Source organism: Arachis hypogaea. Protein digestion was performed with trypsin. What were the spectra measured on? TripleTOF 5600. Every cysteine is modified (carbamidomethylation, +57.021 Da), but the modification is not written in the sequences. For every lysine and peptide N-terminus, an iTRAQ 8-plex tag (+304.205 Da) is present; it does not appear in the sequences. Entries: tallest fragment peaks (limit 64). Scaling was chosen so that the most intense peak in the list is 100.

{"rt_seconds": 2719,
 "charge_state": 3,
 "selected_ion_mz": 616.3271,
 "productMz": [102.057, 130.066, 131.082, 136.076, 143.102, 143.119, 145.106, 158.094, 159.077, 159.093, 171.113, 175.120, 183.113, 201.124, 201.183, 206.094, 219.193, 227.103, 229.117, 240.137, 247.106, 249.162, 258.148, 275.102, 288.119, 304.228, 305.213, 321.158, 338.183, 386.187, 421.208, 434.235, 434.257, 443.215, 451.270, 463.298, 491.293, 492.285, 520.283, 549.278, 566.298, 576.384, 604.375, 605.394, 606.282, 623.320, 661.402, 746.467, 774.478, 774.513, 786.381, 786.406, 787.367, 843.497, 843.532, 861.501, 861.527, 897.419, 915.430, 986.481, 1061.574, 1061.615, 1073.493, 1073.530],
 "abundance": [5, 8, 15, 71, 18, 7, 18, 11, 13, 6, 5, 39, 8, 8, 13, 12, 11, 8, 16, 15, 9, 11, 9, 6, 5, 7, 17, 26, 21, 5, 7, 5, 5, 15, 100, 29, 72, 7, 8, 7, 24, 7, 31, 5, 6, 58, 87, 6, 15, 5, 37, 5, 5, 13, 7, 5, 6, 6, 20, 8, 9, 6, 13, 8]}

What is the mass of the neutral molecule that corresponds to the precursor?
Multiplying (m/z − 1.00728) by 3 gives a neutral mass of 1845.959 Da.

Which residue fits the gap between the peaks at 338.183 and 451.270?
The step is 113.087; leucine or isoleucine (L/I) has residue mass 113.084 and matches it.

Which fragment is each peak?
- 102.057: immonium E
- 131.082: int. SA-CO
- 136.076: immonium Y
- 143.119: int. LG-CO
- 158.094: y1-NH3+
- 159.077: int. SA
- 159.093: immonium W
- 171.113: int. LG
- 175.120: y1+
- 183.113: int. LS-H2O
- 201.124: int. LS
- 240.137: int. GLS-H2O
- 258.148: int. GLS
- 288.119: int. SAE
- 305.213: whole tag
- 321.158: y2-NH3+
- 338.183: y2+
- 434.235: y3-NH3+
- 451.270: y3+
- 463.298: a1+
- 491.293: b1+
- 549.278: y4-NH3+
- 566.298: y4+
- 576.384: a2+
- 604.375: b2+
- 606.282: y5-NH3+
- 623.320: y5+
- 661.402: b3+
- 774.478: b4+
- 786.381: y6+
- 843.497: b5-H2O+
- 861.501: b5+
- 897.419: y7-H2O+
- 915.430: y7+
- 1061.574: b7+
- 1073.493: y9+

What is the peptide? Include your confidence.
WLGLSAEYGN(+0.98)LYR (confidence 0.99)

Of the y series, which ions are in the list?
y1, y2, y3, y4, y5, y6, y7 and y9.

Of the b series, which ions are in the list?
b1, b2, b3, b4, b5 and b7.

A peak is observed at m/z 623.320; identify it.
That's y5+ at m/z 623.320, in other words the last 5 residues (GNLYR), charge 1+.

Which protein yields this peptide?
Cupin type-1 domain-containing protein (Ahy_B06g081740, A0A444YLX0), residues 430 to 442 (other genes whose proteins hold it: 12).